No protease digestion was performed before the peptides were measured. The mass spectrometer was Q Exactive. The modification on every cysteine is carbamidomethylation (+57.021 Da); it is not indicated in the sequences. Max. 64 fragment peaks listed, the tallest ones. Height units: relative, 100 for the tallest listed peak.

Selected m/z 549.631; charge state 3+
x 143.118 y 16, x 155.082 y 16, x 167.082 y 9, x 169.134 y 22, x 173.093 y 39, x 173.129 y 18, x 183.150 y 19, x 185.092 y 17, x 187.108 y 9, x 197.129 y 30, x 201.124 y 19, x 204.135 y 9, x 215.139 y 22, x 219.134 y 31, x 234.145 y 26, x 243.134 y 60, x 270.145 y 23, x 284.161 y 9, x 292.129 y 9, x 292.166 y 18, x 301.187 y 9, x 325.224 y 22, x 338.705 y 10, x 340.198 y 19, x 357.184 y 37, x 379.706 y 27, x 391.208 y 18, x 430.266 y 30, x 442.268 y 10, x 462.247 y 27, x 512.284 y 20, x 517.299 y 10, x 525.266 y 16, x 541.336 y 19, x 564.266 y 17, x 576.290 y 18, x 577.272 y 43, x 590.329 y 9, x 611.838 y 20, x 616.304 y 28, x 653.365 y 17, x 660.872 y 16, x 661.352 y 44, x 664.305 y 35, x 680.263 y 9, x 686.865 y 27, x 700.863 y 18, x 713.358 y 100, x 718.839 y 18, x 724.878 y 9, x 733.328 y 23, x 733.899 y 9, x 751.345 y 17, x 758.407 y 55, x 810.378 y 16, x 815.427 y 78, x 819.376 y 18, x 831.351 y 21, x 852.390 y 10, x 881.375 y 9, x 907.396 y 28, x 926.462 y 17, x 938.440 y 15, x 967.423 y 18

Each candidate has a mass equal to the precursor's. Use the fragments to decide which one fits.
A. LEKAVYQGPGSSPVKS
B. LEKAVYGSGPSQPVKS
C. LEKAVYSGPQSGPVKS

A.

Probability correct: 99%
Ions assigned: 234.15 -> y(2) +KS, 430.27 -> y(4) +PV, 517.30 -> y(5) +S, 661.35 -> y(7) +GS, 758.41 -> y(8) +P, 379.71 -> y(8)^2, 815.43 -> y(9) +G, 243.13 -> b(2) +LE, 442.27 -> b(4) +KA, 541.34 -> b(5) +V, 926.46 -> y(10)-NH3, 215.14 -> a(2), 284.16 -> int(SPV), 325.22 -> int(PVK), 525.27 -> int(PGSSPV)